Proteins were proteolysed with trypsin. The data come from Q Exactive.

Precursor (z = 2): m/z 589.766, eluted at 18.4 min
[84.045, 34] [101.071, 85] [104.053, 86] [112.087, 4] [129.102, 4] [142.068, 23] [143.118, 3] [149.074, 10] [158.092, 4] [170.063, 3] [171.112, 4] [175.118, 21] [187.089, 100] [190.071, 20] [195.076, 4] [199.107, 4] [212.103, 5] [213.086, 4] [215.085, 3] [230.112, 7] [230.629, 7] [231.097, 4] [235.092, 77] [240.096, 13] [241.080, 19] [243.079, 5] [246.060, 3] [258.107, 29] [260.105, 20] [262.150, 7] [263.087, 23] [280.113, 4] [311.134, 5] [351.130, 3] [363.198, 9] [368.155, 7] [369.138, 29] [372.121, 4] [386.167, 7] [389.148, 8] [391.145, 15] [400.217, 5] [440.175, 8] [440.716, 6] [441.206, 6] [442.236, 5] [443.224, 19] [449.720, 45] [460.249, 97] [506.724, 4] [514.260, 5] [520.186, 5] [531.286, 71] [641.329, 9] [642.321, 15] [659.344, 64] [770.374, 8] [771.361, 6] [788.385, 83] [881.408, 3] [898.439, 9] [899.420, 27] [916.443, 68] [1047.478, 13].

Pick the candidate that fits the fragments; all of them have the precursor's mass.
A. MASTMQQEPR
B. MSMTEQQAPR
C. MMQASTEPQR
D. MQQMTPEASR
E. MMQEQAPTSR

Selected: E, MMQEQAPTSR. For the b and y ions, the match counts are 3 for A, 2 for B, 6 for C, 4 for D and 12 for E.

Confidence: 99%
Assignments: 84.045 (immonium E-H2O), 101.071 (immonium Q), 104.053 (immonium M), 112.087 (immonium R-NH3), 158.092 (y1-NH3), 171.112 (internal PT-CO), 175.118 (y1), 199.107 (internal PT), 230.112 (internal QE-CO), 235.092 (a2), 240.096 (internal QE-H2O), 258.107 (internal QE), 260.105 (internal MQ), 262.150 (y2), 263.087 (b2), 363.198 (y3), 368.155 (internal QEQ-H2O), 386.167 (internal QEQ), 389.148 (internal MQE), 391.145 (b3), 442.236 (y4-H2O), 443.224 (y4-NH3), 449.720 (y8-H2O^2), 460.249 (y4), 514.260 (y5-NH3), 520.186 (b4), 531.286 (y5), 641.329 (y6-H2O), 642.321 (y6-NH3), 659.344 (y6), 770.374 (y7-H2O), 771.361 (y7-NH3), 788.385 (y7), 898.439 (y8-H2O), 899.420 (y8-NH3), 916.443 (y8), 1047.478 (y9)